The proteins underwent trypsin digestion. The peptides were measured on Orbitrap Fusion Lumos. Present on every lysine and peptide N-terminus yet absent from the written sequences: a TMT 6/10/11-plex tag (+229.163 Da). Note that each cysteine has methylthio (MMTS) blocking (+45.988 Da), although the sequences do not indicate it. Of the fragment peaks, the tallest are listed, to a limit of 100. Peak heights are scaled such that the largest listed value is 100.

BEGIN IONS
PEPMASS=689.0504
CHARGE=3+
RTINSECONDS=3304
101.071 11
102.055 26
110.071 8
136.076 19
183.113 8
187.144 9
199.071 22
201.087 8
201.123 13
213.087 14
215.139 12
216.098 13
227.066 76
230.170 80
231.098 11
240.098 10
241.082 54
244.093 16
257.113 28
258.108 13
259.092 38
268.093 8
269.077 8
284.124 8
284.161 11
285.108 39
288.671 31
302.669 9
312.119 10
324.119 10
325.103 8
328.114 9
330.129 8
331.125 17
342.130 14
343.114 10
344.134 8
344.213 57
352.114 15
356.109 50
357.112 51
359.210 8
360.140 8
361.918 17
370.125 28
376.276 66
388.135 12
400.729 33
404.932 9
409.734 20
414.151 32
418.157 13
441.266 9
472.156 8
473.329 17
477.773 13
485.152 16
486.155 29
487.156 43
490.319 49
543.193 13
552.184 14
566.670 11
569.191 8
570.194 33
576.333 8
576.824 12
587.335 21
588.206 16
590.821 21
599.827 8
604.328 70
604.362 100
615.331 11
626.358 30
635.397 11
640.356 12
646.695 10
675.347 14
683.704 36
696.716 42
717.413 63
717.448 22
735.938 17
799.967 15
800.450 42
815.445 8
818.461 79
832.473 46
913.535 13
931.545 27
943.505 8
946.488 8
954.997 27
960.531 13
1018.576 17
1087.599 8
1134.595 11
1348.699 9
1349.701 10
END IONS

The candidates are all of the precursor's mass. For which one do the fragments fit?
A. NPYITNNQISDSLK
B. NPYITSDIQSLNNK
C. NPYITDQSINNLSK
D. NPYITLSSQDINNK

Answer D: NPYITLSSQDINNK. b and y ions matched in the spectrum: 6 for A, 10 for B, 6 for C and 15 for D.

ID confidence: secure
Fragment matches: 376.28 -> y1 | 490.32 -> y2 | 604.36 -> y3 | 717.45 -> y4 | 832.47 -> y5 | 960.53 -> y6 | 1134.60 -> y8 | 344.21 -> b1 | 441.27 -> b2 | 604.33 -> b3 | 717.41 -> b4 | 818.46 -> b5 | 931.55 -> b6 | 1018.58 -> b7 | 1348.70 -> b10 | 587.34 -> y3-NH3 | 815.45 -> y5-NH3 | 943.51 -> y6-NH3 | 800.45 -> b5-H2O | 913.54 -> b6-H2O | 1087.60 -> b8-H2O | 576.33 -> a3 | 331.13 -> int(SQD) | 418.16 -> int(SSQD) | 101.07 -> Q immonium | 136.08 -> Y immonium | 230.17 -> tag ion | 1349.70 -> b10 13C